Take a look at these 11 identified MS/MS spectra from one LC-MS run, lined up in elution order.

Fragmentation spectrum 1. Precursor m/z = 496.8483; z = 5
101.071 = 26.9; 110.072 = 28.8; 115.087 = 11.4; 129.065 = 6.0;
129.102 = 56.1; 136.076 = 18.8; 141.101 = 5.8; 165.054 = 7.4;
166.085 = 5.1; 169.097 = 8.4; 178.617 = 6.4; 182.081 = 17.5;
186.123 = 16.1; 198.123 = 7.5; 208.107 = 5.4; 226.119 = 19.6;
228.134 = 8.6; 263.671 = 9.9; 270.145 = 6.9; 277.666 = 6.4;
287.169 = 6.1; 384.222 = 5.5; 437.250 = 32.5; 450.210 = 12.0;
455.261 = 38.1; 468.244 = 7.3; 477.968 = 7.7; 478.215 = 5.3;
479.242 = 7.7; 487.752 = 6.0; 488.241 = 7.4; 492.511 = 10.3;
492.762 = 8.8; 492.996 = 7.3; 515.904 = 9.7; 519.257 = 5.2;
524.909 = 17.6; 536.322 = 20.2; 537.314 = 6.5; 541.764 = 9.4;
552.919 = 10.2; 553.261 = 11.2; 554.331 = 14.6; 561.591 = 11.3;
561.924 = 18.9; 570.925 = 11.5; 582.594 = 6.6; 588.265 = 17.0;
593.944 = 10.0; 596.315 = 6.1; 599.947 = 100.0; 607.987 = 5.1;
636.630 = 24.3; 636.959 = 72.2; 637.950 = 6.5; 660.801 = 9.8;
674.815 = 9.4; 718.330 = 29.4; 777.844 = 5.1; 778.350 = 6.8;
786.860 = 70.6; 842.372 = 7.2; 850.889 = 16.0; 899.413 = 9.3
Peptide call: GKTPAVQPQHSHESVRRDTDAY via the M+1 peak (99%)
Mods: none
Elemental formula: C104H163N35O36
Theoretical neutral mass: 2478.2000 Da
Neutral mass: 2479.205 Da (M+1 peak)
Fragment matches:
101.07	Imm-Q
110.07	Imm-H
136.08	Imm-Y
169.10	b2-NH3+
182.08	y1+
186.12	b2+
198.12	internal QP-CO
226.12	internal QP
228.13	b5++
270.15	b3-NH3+
277.67	b6++
287.17	b3+
384.22	b4+
437.25	b5-H2O+
450.21	y11+++
455.26	b5+
524.91	y13+++
536.32	b6-H2O+
541.76	y9++
554.33	b6+
599.95	y15+++
674.82	y11++
718.33	y12++
778.35	y13-NH3++
786.86	y13++
842.37	y14-NH3++
850.89	y14++
899.41	y15++

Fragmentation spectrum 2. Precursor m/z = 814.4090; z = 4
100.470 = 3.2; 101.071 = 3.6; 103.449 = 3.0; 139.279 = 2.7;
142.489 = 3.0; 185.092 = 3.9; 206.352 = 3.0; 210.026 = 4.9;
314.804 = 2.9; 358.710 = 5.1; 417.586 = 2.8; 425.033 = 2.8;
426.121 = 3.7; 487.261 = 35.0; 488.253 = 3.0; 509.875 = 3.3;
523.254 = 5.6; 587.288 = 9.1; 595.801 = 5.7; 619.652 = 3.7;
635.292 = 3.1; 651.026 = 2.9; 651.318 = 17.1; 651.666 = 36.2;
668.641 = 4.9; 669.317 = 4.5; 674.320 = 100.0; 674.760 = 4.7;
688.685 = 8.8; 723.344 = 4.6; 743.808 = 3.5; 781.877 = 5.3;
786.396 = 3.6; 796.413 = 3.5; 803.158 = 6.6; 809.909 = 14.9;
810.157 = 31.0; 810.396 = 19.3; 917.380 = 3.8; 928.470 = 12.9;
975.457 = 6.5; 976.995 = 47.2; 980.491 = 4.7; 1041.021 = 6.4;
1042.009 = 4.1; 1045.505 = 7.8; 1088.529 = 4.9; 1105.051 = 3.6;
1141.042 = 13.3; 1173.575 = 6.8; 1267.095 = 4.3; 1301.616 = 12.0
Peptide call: KARTEEQMAQQPPKGQAQASN(deam)GAERRSQGL via the M+1 peak (90%)
Mods: deamidation on N21
Elemental formula: C131H221N47O48S
Theoretical neutral mass: 3252.6018 Da
Neutral mass: 3253.607 Da (M+1 peak)
Fragment matches:
101.07	Imm-Q
358.71	y6++
487.26	y9++
523.25	b9++
587.29	b10++
651.32	b11++
651.67	y19+++
723.34	y14++
809.91	precursor-NH3++++
810.16	precursor-NH3++++ isotope
928.47	y18++
977.00	y19++
1041.02	y20++
1045.51	b9+
1088.53	y10+
1105.05	y21++
1141.04	b21++
1173.58	b10+
1301.62	b11+

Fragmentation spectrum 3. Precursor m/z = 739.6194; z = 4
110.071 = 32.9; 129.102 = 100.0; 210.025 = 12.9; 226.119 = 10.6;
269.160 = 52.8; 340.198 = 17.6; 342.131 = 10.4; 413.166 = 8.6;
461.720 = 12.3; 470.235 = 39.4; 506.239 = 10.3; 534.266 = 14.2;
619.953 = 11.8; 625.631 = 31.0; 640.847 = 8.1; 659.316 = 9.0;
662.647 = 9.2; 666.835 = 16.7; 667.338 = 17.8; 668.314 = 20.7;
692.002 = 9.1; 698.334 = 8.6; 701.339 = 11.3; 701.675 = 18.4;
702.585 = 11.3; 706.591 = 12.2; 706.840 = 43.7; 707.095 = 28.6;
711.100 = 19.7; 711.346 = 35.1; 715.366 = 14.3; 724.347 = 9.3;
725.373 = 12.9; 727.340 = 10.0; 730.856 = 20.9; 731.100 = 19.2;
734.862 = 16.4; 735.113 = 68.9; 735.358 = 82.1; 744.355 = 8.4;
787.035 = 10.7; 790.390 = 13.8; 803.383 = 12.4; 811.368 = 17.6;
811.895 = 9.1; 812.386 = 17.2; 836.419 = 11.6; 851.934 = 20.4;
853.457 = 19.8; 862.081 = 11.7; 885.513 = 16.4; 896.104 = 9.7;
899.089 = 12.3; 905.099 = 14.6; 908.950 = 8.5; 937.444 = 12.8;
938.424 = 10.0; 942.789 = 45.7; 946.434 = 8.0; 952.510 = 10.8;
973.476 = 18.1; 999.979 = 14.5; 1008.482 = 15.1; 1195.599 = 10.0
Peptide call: KNQSESHKQAQENLHDQVQEQKAHL via the M+1 peak (99%)
Mods: none
Elemental formula: C122H196N42O44
Theoretical neutral mass: 2953.4391 Da
Neutral mass: 2954.448 Da (M+1 peak)
Fragment matches:
110.07	Imm-H
226.12	b2-NH3+
269.16	y2+
340.20	y3+
461.72	b8-NH3++
470.24	b8++
534.27	b9++
625.63	b16+++
666.84	y11++
667.34	y11++ isotope
668.31	b17+++
698.33	b12++
701.34	b18+++
701.68	b18+++ isotope
715.37	y18+++
734.86	precursor-H2O++++
735.11	precursor-NH3++++
735.36	precursor-NH3++++ isotope
787.04	b20+++
803.38	b14-NH3++
811.37	b7+
811.90	b14++
836.42	y7-NH3+
853.46	y7+
862.08	y22+++
896.10	b23+++
908.95	y15++
942.79	y24+++
952.51	y8+
999.98	y17-NH3++
1195.60	y10+

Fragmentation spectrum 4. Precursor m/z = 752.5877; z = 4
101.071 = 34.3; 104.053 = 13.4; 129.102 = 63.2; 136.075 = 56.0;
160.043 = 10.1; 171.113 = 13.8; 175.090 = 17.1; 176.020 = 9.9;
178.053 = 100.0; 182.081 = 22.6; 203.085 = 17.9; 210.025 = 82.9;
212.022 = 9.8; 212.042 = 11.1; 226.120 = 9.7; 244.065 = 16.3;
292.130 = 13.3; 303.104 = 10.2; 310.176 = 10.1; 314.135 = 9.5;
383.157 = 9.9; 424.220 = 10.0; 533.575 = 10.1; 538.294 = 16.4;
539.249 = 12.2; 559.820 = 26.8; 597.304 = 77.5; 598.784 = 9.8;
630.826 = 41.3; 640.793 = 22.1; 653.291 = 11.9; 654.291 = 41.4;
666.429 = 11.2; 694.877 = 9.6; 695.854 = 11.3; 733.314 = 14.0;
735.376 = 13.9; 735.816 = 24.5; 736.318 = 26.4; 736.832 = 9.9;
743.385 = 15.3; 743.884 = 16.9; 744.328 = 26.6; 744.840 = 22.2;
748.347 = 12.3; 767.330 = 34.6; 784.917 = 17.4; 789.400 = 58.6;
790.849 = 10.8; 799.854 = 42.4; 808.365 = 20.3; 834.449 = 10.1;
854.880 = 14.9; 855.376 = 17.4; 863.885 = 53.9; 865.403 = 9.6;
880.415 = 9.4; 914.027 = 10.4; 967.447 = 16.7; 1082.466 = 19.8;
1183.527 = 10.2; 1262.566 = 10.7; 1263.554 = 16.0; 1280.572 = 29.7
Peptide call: MASSKESRMNGQYQQPTDSLNNDNKY via the M+1 peak (99%)
Mods: none
Elemental formula: C122H192N38O47S2
Theoretical neutral mass: 3005.3243 Da
Neutral mass: 3006.322 Da (M+1 peak)
Fragment matches:
101.07	Imm-Q
104.05	Imm-M
136.08	Imm-Y
175.09	a2+
182.08	y1+
203.09	b2+
310.18	y2+
314.14	internal PTD
424.22	y3+
533.58	b14+++
539.25	y4+
640.79	y11++
653.29	y5+
654.29	b12++
735.82	b13++
736.32	b13++ isotope
767.33	y6+
790.85	b14-H2O++
799.85	b14++
854.88	b15-H2O++
855.38	b15-NH3++
863.89	b15++
880.42	y7+
967.45	y8+
1082.47	y9+
1183.53	y10+
1262.57	y11-H2O+
1263.55	y11-NH3+
1280.57	y11+

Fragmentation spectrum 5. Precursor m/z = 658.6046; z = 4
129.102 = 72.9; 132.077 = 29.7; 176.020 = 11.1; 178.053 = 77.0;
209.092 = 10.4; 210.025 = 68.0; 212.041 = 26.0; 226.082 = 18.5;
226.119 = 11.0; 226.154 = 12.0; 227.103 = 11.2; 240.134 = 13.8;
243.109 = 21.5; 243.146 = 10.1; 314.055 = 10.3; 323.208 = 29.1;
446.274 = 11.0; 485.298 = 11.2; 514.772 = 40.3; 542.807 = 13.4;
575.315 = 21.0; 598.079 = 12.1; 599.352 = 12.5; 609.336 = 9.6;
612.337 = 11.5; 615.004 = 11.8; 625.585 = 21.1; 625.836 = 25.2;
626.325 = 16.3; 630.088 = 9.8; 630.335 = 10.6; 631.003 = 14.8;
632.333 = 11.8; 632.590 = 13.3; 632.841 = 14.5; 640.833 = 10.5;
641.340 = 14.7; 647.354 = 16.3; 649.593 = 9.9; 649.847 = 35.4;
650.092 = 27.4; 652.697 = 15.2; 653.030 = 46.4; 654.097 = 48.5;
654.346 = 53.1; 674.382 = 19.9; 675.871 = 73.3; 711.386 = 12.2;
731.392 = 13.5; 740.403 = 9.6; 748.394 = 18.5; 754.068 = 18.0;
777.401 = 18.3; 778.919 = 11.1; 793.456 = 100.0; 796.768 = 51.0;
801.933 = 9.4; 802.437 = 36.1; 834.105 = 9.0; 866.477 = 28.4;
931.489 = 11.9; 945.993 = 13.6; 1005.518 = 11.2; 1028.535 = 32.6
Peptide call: NQKQLQGPEKEPPKPEQVESRAL via the M+1 peak (99%)
Mods: none
Elemental formula: C113H188N34O38
Theoretical neutral mass: 2629.3824 Da
Neutral mass: 2630.389 Da (M+1 peak)
Fragment matches:
226.08	b2-NH3+
243.11	b2+
323.21	internal PPK
446.27	y4+
514.77	y9++
575.32	y5+
631.00	y17+++
640.83	b11++
641.34	b11++ isotope
654.10	precursor-NH3++++
654.35	precursor-NH3++++ isotope
674.38	y6+
675.87	y12++
711.39	y19+++
731.39	y13-H2O++
740.40	b6+
754.07	y20+++
796.77	y21+++
801.93	b14++
802.44	y7+
931.49	y8+
945.99	y17++
1005.52	b9-H2O+
1028.54	y9+

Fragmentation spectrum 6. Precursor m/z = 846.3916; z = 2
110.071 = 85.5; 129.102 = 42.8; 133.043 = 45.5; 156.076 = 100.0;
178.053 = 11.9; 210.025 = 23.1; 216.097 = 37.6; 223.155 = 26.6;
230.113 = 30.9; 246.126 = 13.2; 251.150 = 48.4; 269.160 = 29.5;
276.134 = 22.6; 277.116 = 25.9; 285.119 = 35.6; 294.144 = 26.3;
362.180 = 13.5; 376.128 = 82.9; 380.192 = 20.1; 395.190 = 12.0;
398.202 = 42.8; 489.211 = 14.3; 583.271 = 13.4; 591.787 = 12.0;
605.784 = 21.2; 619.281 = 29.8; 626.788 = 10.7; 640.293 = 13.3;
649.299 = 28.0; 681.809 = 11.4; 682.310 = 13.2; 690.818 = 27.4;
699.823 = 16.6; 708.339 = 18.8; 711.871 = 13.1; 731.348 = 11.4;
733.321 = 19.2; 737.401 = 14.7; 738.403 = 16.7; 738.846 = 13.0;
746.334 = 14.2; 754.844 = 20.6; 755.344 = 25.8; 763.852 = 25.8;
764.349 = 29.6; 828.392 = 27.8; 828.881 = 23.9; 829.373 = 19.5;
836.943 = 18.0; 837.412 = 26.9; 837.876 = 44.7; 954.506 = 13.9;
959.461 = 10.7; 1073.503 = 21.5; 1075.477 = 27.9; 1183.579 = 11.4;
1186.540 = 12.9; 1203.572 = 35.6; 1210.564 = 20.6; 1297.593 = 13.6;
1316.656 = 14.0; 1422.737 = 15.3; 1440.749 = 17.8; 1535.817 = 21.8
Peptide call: TNC(cam)IKNDLNHSTQF (99%)
Mods: carbamidomethylation on C3
Elemental formula: C70H110N22O25S
Theoretical neutral mass: 1690.7733 Da
Precursor mass error: -2.8 ppm
Neutral mass: 1690.769 Da
Peptide ends: one end was not made by the enzyme
Fragment matches:
110.07	Imm-H
133.04	Imm-C(cam)
216.10	b2+
230.11	internal TQ
276.13	y2-H2O+
277.12	y2-NH3+
294.14	y2+
376.13	b3+
395.19	y3+
489.21	b4+
605.78	b10++
619.28	y5+
640.29	b11-H2O++
649.30	b11++
690.82	b12-H2O++
699.82	b12++
731.35	b6+
733.32	y6+
738.85	y12++
754.84	b13-H2O++
755.34	b13-NH3++
763.85	b13++
764.35	b13++ isotope
828.39	y7-H2O+
837.88	precursor-NH3++
959.46	b8+
1073.50	b9+
1075.48	y9+
1186.54	y10-NH3+
1203.57	y10+
1210.56	b10+
1297.59	b11+
1316.66	y11+

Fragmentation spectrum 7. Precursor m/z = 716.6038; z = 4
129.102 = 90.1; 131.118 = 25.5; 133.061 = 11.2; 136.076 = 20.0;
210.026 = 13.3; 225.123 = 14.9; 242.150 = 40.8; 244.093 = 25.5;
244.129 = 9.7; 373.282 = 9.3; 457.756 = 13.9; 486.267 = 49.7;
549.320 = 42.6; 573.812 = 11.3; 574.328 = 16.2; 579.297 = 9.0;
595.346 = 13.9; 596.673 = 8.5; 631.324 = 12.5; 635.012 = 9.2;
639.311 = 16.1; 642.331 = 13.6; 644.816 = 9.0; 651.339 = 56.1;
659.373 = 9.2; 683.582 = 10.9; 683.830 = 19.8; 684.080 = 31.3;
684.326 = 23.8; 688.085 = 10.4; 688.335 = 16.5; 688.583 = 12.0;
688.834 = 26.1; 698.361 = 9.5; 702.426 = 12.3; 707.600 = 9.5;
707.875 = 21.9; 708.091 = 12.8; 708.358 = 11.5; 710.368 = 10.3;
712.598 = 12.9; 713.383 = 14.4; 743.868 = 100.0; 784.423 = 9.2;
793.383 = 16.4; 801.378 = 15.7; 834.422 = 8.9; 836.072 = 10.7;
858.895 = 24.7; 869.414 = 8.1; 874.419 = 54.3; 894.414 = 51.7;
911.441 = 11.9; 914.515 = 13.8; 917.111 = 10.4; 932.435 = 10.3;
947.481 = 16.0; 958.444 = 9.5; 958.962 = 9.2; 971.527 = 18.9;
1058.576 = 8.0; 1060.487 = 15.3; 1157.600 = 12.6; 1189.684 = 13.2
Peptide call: IQDKLDAYKADDPTMGEGPDKARSQL via the M+1 peak (99%)
Mods: none
Elemental formula: C121H196N34O44S
Theoretical neutral mass: 2861.3865 Da
Neutral mass: 2862.386 Da (M+1 peak)
Fragment matches:
136.08	Imm-Y
225.12	b2-NH3+
242.15	b2+
244.09	internal QD
244.13	internal DK
457.76	y8++
486.27	y9++
573.81	b10++
574.33	y5+
579.30	y11++
631.32	b11++
639.31	y18+++
644.82	y12++
688.09	y25++++
688.34	y25++++ isotope
688.58	y25++++ 2nd isotope
688.83	b12++
702.43	y6+
713.38	b6+
743.87	y14++
784.42	b7+
793.38	y22+++
801.38	y15++
836.07	y23+++
858.90	y16++
874.42	y24+++
894.41	y17++
914.52	y8+
917.11	y25+++
947.48	b8+
971.53	y9+
1157.60	y11+

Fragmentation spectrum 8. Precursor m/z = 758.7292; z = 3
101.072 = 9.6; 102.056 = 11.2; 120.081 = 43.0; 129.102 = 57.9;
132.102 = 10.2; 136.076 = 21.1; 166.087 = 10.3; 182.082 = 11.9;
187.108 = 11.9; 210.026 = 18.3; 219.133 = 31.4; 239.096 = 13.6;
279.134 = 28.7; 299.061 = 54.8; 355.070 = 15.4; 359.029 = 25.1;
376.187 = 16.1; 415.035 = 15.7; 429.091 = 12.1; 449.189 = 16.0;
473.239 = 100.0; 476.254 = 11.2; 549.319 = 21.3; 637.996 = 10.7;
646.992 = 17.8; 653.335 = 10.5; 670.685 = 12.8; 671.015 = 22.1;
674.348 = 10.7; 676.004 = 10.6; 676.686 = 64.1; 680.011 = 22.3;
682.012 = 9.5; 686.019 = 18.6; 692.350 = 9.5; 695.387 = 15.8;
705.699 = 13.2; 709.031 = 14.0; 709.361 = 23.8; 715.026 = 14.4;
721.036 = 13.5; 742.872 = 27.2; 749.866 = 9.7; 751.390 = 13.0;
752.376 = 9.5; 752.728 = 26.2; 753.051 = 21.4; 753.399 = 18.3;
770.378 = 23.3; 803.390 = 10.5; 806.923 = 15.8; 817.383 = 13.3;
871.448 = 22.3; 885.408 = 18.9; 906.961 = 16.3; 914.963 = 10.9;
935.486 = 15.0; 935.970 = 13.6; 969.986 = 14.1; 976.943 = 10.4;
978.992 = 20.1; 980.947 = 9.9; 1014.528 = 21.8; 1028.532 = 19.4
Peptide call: RQEQIDN(deam)QTRITKEAGSVSL (98%)
Mods: deamidation on N7
Elemental formula: C93H160N30O36
Theoretical neutral mass: 2273.1612 Da
Precursor mass error: +2.0 ppm
Neutral mass: 2273.166 Da
Fragment matches:
101.07	Imm-Q
102.06	Imm-E
132.10	y1+
219.13	y2+
692.35	b11++
695.39	y13++
742.87	b12++
752.38	b6-H2O+
752.73	precursor-H2O+++
753.05	precursor-NH3+++
770.38	b6+
806.92	b13++
871.45	b14++
885.41	b7+
906.96	b15++
935.49	b16++
969.99	b17-H2O++
978.99	b17++
1028.53	b18++

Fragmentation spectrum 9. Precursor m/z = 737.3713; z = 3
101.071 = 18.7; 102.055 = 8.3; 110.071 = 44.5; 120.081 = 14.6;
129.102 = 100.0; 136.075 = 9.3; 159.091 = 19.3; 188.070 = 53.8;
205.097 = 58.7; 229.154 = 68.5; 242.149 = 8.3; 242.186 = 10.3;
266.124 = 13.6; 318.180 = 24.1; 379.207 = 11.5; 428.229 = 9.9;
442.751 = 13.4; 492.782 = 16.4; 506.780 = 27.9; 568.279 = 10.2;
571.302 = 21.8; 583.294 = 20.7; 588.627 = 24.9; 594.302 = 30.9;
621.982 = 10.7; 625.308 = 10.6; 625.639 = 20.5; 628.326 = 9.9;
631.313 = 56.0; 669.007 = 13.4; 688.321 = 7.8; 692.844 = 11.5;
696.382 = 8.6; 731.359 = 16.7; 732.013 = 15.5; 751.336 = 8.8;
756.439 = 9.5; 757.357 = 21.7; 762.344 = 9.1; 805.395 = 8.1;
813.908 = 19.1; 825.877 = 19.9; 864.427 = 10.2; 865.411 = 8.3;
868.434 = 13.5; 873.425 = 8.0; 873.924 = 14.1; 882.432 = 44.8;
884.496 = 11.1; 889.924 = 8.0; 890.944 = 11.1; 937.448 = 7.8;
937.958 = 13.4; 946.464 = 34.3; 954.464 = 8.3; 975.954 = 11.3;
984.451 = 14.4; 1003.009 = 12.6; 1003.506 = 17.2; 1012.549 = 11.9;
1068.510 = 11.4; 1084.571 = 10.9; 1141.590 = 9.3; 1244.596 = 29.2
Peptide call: IKTRQEQGAENEELHQLW via the M+1 peak (99%)
Mods: none
Elemental formula: C95H149N29O32
Theoretical neutral mass: 2208.0923 Da
Neutral mass: 2209.092 Da (M+1 peak)
Fragment matches:
101.07	Imm-Q
102.06	Imm-E
110.07	Imm-H
159.09	Imm-W
205.10	y1+
242.15	internal QL
242.19	b2+
266.12	internal HQ
318.18	y2+
379.21	internal LHQ
428.23	y3-H2O+
442.75	b7++
506.78	b9++
571.30	b10++
583.29	y4+
628.33	b11++
692.84	b12++
696.38	y5+
731.36	precursor-NH3+++
756.44	b6+
757.36	b13++
805.40	b14-NH3++
813.91	b14++
873.43	b15-H2O++
873.92	b15-NH3++
882.43	b15++
884.50	b7+
937.45	y7-NH3+
937.96	b16-NH3++
946.46	b16++
954.46	y7+
975.95	y16-NH3++
984.45	y16++
1003.01	b17++
1003.51	b17++ isotope
1012.55	b9+
1068.51	y8+
1141.59	b10+

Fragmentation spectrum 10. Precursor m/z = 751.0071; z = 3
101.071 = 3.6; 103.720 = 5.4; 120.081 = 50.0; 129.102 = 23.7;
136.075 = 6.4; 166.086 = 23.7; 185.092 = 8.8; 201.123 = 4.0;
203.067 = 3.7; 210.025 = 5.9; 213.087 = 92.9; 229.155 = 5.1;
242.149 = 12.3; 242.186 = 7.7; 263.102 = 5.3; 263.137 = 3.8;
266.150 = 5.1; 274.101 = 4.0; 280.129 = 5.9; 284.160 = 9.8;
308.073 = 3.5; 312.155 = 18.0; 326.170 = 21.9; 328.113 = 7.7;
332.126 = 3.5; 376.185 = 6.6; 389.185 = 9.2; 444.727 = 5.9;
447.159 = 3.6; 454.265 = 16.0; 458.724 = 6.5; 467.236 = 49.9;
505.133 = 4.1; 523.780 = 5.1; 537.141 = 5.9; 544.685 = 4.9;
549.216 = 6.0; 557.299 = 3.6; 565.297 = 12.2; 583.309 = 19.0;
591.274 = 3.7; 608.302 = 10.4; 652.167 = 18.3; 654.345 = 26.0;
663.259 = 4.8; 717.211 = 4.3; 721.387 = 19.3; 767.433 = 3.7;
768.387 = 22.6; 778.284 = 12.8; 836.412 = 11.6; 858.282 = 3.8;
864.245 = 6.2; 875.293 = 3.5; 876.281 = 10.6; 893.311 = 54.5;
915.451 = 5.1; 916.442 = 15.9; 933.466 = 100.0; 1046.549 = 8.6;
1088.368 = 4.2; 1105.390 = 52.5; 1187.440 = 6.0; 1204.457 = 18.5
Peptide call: LQM(ox)C(cam)NDDPDVLPDLKEANF via the M+1 peak (99%)
Mods: oxidation on M3 and carbamidomethylation on C4
Elemental formula: C95H148N24O35S2
Theoretical neutral mass: 2248.9980 Da
Neutral mass: 2249.999 Da (M+1 peak)
Fragment matches:
101.07	Imm-Q
120.08	Imm-F
166.09	y1+
185.09	internal DP-CO
213.09	internal DP
242.15	b2+
242.19	internal LK
263.10	y2-NH3+
280.13	y2+
308.07	internal M(ox)C(cam)
312.16	internal PDV
326.17	internal LPD
328.11	internal DDP
389.19	b3+
454.27	internal PDLK
458.72	y8-NH3++
467.24	y8++
505.13	internal C(cam)NDD
523.78	y9++
537.14	internal M(ox)C(cam)ND
549.22	b4+
583.31	internal PDLKE
591.27	y5-NH3+
608.30	y5+
654.35	internal PDLKEA
663.26	b5+
721.39	y6+
778.28	b6+
836.41	y7+
875.29	b7-H2O+
876.28	b7-NH3+
893.31	b7+
915.45	y8-H2O+
916.44	y8-NH3+
933.47	y8+
1046.55	y9+
1088.37	b9-NH3+
1105.39	b9+
1187.44	b10-NH3+
1204.46	b10+

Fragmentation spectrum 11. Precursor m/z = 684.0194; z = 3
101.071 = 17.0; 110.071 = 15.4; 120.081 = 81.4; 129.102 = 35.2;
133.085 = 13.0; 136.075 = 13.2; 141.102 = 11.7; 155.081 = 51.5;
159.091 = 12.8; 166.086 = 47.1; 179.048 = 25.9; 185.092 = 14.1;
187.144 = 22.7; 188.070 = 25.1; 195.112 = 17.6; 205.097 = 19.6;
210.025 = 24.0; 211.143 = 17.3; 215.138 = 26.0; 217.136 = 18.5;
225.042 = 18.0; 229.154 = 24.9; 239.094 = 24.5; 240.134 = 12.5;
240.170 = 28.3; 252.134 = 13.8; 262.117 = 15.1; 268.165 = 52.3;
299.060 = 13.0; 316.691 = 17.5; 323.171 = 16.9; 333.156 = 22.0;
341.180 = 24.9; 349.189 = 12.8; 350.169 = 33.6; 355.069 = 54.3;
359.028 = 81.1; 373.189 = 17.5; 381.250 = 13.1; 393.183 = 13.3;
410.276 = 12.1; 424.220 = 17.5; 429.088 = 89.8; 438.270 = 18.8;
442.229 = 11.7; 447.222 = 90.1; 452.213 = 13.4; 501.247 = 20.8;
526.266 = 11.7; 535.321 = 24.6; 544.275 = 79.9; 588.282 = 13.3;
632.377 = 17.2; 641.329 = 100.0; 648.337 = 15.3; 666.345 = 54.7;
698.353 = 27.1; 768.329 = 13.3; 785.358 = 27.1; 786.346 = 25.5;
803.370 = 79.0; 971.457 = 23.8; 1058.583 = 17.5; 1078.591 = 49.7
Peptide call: MLQQSTNPAPGILGPPPPSF via the M+1 peak (99%)
Mods: none
Elemental formula: C93H145N23O27S
Theoretical neutral mass: 2048.0401 Da
Neutral mass: 2049.036 Da (M+1 peak)
Fragment matches:
101.07	Imm-Q
120.08	Imm-F
166.09	y1+
217.14	a2+
252.13	internal GPP
268.17	internal PGI
323.17	internal PAPG
349.19	internal GPPP
350.17	y3+
373.19	b3+
381.25	internal PGIL
438.27	internal PGILG
447.22	y4+
501.25	b4+
526.27	y5-H2O+
535.32	internal PGILGP
544.28	y5+
588.28	b5+
641.33	y6+
698.35	y7+
785.36	b7-H2O+
786.35	b7-NH3+
803.37	b7+
971.46	b9+
1078.59	y11+

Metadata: In terms of species, the sample is from Homo sapiens. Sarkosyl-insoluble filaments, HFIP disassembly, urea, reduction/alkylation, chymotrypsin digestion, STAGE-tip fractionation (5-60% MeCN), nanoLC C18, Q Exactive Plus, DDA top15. Sample details: material: prefrontal cortex, sarkosyl-insoluble filament extract; clinical group: FTLD-TDP type C; extract: sarkosyl-insoluble, chymotrypsin digest; fraction: 2. Digestion of the proteins employed chymotrypsin. Fragmentation was carried out by HCD, with Q Exactive Plus as the instrument.